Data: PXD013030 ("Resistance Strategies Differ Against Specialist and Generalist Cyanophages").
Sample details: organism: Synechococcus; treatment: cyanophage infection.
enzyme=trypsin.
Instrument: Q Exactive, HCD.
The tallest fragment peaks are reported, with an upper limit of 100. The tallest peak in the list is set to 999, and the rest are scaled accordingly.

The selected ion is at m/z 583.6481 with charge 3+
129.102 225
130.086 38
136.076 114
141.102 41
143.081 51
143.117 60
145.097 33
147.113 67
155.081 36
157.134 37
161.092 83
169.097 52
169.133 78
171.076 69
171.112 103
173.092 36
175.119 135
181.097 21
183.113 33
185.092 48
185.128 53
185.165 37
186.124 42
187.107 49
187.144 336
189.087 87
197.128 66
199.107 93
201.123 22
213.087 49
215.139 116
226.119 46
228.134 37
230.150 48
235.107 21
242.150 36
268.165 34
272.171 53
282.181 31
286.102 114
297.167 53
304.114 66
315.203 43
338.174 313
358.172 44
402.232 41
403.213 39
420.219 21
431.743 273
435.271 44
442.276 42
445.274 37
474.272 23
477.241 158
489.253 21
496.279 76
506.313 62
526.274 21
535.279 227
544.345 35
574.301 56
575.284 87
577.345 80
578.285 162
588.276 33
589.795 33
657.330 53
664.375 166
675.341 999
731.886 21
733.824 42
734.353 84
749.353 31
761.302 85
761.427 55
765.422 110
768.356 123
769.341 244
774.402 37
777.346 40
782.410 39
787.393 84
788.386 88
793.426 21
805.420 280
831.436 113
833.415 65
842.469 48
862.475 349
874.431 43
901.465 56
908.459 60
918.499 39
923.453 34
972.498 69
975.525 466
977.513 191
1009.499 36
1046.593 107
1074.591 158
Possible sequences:
* LRETYAALGVPTGSASR (confident)
Modifications: none
Chemical formula: C75H125N23O25
Calculated monoisotopic mass: 1747.9217 Da
Error: +0.4 ppm
Observed mass: 1747.922 Da
Peptide ends: one end was not made by the enzyme
Labelled peaks: 136.076 is immonium Y, 175.119 is y1, 242.150 is int(ALG), 338.174 is y7^2, 403.213 is b7^2, 420.219 is y4, 477.241 is y5, 535.279 is y12-NH3^2, 578.285 is y6, 657.330 is y7-H2O, 675.341 is y7, 774.402 is y8, 788.386 is b7-NH3, 805.420 is b7, 831.436 is y9, 918.499 is b8, 975.525 is b9, 1046.593 is a10, 1074.591 is b10